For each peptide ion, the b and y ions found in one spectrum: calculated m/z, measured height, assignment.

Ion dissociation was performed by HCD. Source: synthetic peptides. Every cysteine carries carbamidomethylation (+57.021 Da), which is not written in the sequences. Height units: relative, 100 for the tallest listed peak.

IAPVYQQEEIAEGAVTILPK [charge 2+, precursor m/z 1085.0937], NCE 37
-----
147.113 , 15 <y1>;
185.128 , 12 <b2>;
244.166 , 100 <y2>;
282.181 , 20 <b3>;
357.250 , 30 <y3>;
381.250 , 7 <b4>;
470.334 , 8 <y4>;
544.313 , 4 <b5>;
571.381 , 13 <y5>;
670.450 , 6 <y6>;
672.372 , 3 <b6>;
741.487 , 3 <y7>;
798.508 , 10 <y8>;
800.430 , 2 <b7>;
927.551 , 8 <y9>;
998.588 , 13 <y10>;
1058.515 , 13 <b9>;
1111.672 , 6 <y11>;
1171.599 , 3 <b10>;
1240.715 , 6 <y12>;
1242.636 , 2 <b11>;
1369.757 , 4 <y13>;
1497.816 , 4 <y14>;
1625.875 , 3 <y15>
-----

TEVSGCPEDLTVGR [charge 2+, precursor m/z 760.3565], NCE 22
-----
175.119 , 2 <y1>;
231.098 , 47 <b2>;
232.140 , 14 <y2>;
330.166 , 26 <b3>;
331.209 , 5 <y3>;
417.198 , 12 <b4>;
432.257 , 11 <y4>;
443.735 , 2 <y8++>;
474.219 , 5 <b5>;
523.750 , 3 <y9++>;
545.341 , 5 <y5>;
552.261 , 2 <y10++>;
595.777 , 6 <y11++>;
634.250 , 24 <b6>;
645.311 , 68 <y12++>;
660.367 , 5 <y6>;
709.833 , 2 <y13++>;
731.303 , 1 <b7>;
789.410 , 2 <y7>;
860.345 , 2 <b8>;
886.463 , 100 <y8>;
975.372 , 3 <b9>;
1046.494 , 17 <y9>;
1088.456 , 5 <b10>;
1103.515 , 33 <y10>;
1189.504 , 3 <b11>;
1190.547 , 59 <y11>;
1288.573 , 4 <b12>;
1289.615 , 18 <y12>;
1345.594 , 1 <b13>
-----

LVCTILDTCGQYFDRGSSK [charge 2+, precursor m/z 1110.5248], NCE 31
-----
213.160 , 35 <b2>;
234.145 , 12 <y2>;
321.177 , 5 <y3>;
373.190 , 59 <b3>;
378.198 , 14 <y4>;
474.238 , 63 <b4>;
534.299 , 62 <y5>;
587.322 , 32 <b5>;
649.326 , 20 <y6>;
700.406 , 10 <b6>;
703.312 , 14 <y12++>;
760.825 , 5 <y13++>;
796.395 , 29 <y7>;
815.433 , 21 <b7>;
817.367 , 25 <y14++>;
873.909 , 18 <y15++>;
916.481 , 6 <b8>;
924.433 , 30 <y16++>;
959.458 , 39 <y8>;
1004.449 , 100 <y17++>;
1053.983 , 18 <y18++>;
1087.517 , 12 <y9>;
1144.538 , 40 <y10>;
1304.569 , 29 <y11>;
1405.616 , 59 <y12>;
1520.643 , 55 <y13>;
1633.728 , 43 <y14>
-----

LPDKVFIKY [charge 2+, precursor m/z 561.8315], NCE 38
-----
182.081 , 31 <y1>;
211.144 , 9 <b2>;
310.176 , 63 <y2>;
326.171 , 7 <b3>;
399.250 , 2 <y6++>;
423.260 , 9 <y3>;
454.266 , 18 <b4>;
456.763 , 2 <y7++>;
505.289 , 36 <y8++>;
553.334 , 21 <b5>;
570.329 , 20 <y4>;
669.397 , 9 <y5>;
700.403 , 100 <b6>;
797.492 , 13 <y6>;
813.487 , 12 <b7>;
912.519 , 20 <y7>;
1009.572 , 20 <y8>
-----

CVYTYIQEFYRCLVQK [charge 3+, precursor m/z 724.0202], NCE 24
-----
147.113 , 1 <y1>;
244.166 , 2 <y4++>;
260.106 , 24 <b2>;
275.171 , 1 <y2>;
423.170 , 5 <b3>;
524.217 , 2 <b4>;
621.819 , 1 <y9++>;
685.848 , 3 <y10++>;
742.390 , 8 <y11++>;
823.922 , 15 <y12++>;
874.445 , 25 <y13++>;
955.977 , 100 <y14++>;
1005.511 , 3 <y15++>
-----

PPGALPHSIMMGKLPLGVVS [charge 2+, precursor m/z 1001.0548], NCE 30
-----
195.113 , 1 <b2>;
205.118 , 3 <y2>;
323.171 , 18 <b4>;
436.255 , 43 <b5>;
501.265 , 5 <b10++>;
533.308 , 2 <b6>;
571.345 , 41 <y6>;
595.296 , 3 <b12++>;
659.344 , 12 <b13++>;
670.367 , 13 <b7>;
684.429 , 8 <y7>;
715.886 , 29 <b14++>;
757.399 , 10 <b8>;
764.412 , 8 <b15++>;
820.954 , 8 <b16++>;
849.465 , 8 <b17++>;
869.545 , 3 <y9>;
870.483 , 17 <b9>;
898.999 , 21 <b18++>;
948.534 , 12 <b19++>;
952.528 , 3 <y19++>;
1000.586 , 40 <y10>;
1001.524 , 100 <b10>;
1131.626 , 3 <y11>;
1132.564 , 16 <b11>;
1189.586 , 13 <b12>;
1317.681 , 22 <b13>;
1430.765 , 32 <b14>;
1565.854 , 7 <y15>
-----

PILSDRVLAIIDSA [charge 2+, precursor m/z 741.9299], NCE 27
-----
177.087 , 29 <y2>;
211.144 , 32 <b2>;
292.114 , 18 <y3>;
324.228 , 8 <b3>;
391.232 , 2 <b7++>;
405.198 , 19 <y4>;
411.260 , 1 <b4>;
447.774 , 8 <b8++>;
483.293 , 76 <b9++>;
518.282 , 7 <y5>;
539.835 , 69 <b10++>;
589.319 , 4 <y6>;
596.377 , 16 <b11++>;
653.890 , 64 <b12++>;
682.388 , 3 <b6>;
697.406 , 14 <b13++>;
702.403 , 2 <y7>;
781.457 , 7 <b7>;
894.541 , 29 <b8>;
957.573 , 2 <y9>;
965.578 , 60 <b9>;
1072.600 , 2 <y10>;
1078.662 , 100 <b10>;
1159.632 , 11 <y11>;
1191.746 , 33 <b11>;
1272.716 , 21 <y12>;
1306.773 , 17 <b12>;
1385.800 , 2 <y13>
-----

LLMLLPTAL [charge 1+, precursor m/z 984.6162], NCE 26
-----
203.139 , 2 <y2>;
227.175 , 7 <b2>;
304.187 , 2 <y3>;
358.216 , 45 <b3>;
401.239 , 100 <y4>;
471.300 , 75 <b4>;
514.324 , 28 <y5>;
584.384 , 34 <b5>;
681.437 , 2 <b6>;
758.448 , 1 <y7>;
782.484 , 2 <b7>;
853.522 , 15 <b8>
-----

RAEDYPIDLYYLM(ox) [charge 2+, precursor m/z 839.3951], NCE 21
-----
166.053 , 77 <y1>;
228.146 , 1 <b2>;
279.137 , 100 <y2>;
357.188 , 1 <b3>;
366.669 , 1 <b6++>;
442.201 , 59 <y3>;
472.215 , 8 <b4>;
480.725 , 5 <b8++>;
537.267 , 30 <b9++>;
605.264 , 26 <y4>;
618.798 , 80 <b10++>;
635.278 , 32 <b5>;
700.330 , 67 <b11++>;
718.348 , 7 <y5>;
732.331 , 2 <b6>;
756.872 , 20 <b12++>;
833.375 , 8 <y6>;
845.415 , 20 <b7>;
960.442 , 20 <b8>;
1043.512 , 18 <y8>;
1073.526 , 47 <b9>;
1206.575 , 2 <y9>;
1236.589 , 87 <b10>;
1399.653 , 73 <b11>;
1512.737 , 39 <b12>
-----